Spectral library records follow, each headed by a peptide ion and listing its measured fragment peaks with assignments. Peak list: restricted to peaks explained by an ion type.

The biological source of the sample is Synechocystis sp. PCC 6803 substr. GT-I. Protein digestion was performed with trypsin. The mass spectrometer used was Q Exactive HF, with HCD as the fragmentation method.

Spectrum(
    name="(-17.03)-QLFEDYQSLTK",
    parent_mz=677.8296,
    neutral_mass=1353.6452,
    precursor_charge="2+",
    ms2=[(120.081, 100, "immonium F"), (854.426, 31, "y7+"), (277.118, 18, "internal FE"), (983.468, 18, "y8+"), (136.076, 17, "immonium Y"), (448.277, 16, "y4+"), (739.399, 15, "y6+"), (248.161, 15, "y2+"), (392.145, 13, "internal FED"), (372.192, 10, "b3+"), (249.124, 10, "internal FE-CO"), (965.458, 9, "y8-H2O+"), (576.335, 9, "y5+"), (147.113, 9, "y1+"), (197.129, 6, "a2+"), (616.262, 5, "b5+"), (361.245, 4, "y3+"), (129.102, 4, "y1-H2O+"), (559.308, 4, "y5-NH3+"), (130.086, 4, "y1-NH3+"), (374.135, 4, "internal FED-H2O"), (102.055, 4, "immonium E"), (344.197, 3, "a3+"), (292.129, 2, "internal YQ"), (836.414, 2, "y7-H2O+"), (501.234, 2, "b4+"), (245.076, 2, "internal ED"), (225.124, 2, "b2+"), (230.150, 2, "y2-H2O+"), (558.324, 2, "y5-H2O+"), (494.188, 2, "internal DYQS"), (837.406, 2, "y7-NH3+"), (598.249, 2, "b5-H2O+"), (407.156, 2, "internal DYQ")]
)
Match probability: 0.99

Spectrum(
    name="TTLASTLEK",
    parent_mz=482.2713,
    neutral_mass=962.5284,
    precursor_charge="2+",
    ms2=[(175.108, 100, "a2+"), (648.357, 85, "y6+"), (761.441, 77, "y7+"), (203.103, 75, "b2+"), (86.097, 63, "immonium L/I"), (130.086, 62, "y1-NH3+"), (577.319, 39, "y5+"), (185.092, 32, "b2-H2O+"), (74.061, 26, "a1+"), (298.176, 22, "b3-H2O+"), (276.156, 17, "y2+"), (187.144, 17, "internal TL-CO"), (147.113, 16, "y1+"), (159.077, 15, "internal AS"), (389.239, 13, "y3+"), (258.145, 10, "y2-H2O+"), (129.102, 10, "y1-H2O+"), (215.139, 9, "internal TL"), (157.134, 8, "internal LA-CO"), (84.045, 7, "immonium E-H2O"), (373.207, 4, "internal TLAS"), (490.287, 4, "y4+"), (84.081, 4, "immonium K-NH3"), (185.129, 4, "internal LA"), (381.225, 3, "y7++"), (743.431, 3, "y7-H2O+")]
)
Match probability: 0.99